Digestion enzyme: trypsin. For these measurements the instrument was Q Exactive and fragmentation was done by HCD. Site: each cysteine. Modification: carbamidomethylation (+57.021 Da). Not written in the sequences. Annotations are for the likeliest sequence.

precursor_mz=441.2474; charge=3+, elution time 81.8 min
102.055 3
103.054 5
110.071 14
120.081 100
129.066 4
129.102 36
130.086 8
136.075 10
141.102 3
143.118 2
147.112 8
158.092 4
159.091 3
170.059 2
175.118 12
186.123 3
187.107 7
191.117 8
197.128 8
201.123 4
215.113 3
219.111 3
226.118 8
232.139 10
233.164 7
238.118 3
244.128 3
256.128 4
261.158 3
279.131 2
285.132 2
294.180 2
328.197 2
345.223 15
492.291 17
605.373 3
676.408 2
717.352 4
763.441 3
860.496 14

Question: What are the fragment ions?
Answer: 175.118 = y1 | 232.139 = y2 | 345.223 = y3 | 492.291 = y4 | 605.373 = y5 | 676.408 = y6 | 763.441 = y7 | 860.496 = y8 | 219.111 = b2 | 717.352 = b7 | 158.092 = y1-NH3 | 215.113 = y2-NH3 | 328.197 = y3-NH3 | 191.117 = a2 | 233.164 = LF-CO internal | 238.118 = PSA-H2O internal | 244.128 = DK internal | 256.128 = PSA internal | 261.158 = LF internal | 120.081 = F immonium

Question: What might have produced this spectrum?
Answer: FADKPSALFLGR (confidence 99%)

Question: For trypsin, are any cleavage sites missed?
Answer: The peptide contains none.

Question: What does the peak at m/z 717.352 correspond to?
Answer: The m/z 717.352 peak is b7, meaning the first 7 residues (FADKPSA), charge 1+.